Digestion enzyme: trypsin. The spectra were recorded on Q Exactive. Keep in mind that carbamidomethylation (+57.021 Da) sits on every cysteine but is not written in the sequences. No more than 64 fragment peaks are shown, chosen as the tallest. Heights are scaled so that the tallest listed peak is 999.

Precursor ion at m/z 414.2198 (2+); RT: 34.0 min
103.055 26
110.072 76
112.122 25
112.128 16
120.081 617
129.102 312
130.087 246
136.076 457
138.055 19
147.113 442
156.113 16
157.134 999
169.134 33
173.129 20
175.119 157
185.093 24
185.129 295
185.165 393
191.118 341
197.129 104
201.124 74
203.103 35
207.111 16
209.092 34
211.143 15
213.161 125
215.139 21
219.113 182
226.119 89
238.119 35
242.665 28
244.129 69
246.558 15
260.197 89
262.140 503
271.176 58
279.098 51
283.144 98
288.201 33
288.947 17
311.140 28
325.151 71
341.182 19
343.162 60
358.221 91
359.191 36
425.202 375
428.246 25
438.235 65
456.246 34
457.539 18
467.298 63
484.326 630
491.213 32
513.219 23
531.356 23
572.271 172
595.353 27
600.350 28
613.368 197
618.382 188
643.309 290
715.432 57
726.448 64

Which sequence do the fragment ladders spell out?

The neutral mass of the precursor (m/z 414.2198, 2+) is 826.425 Da.

y ladder (C-terminus first), start = water + proton (19.018):
y1 147.113: +128.095 = K
y2 262.140: +115.027 = D
y3 425.202: +163.062 = Y
y4 572.271: +147.069 = F
y5 643.309: +71.038 = A
Gap from the last y ion to MH+: 184.12 = a gap that may be A + L/I (this step gives no order)

The steps fix {184.12}AFYDK, where a mass stands for residues that they leave open.

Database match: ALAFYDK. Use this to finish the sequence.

The gap of 184.12 is AL, calculated 184.121.
Total: 826.423 Da calculated, 826.425 Da from the precursor.

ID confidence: 99%
What each peak is: 120.08 is imm F, 129.10 is y1-H2O, 130.09 is y1-NH3, 136.08 is imm Y, 147.11 is y1, 157.13 is a2, 185.13 is b2, 191.12 is internal AF-CO, 219.11 is internal AF, 244.13 is y2-H2O, 262.14 is y2, 279.10 is internal YD, 283.14 is internal FY-CO, 311.14 is internal FY, 425.20 is y3, 572.27 is y4, 643.31 is y5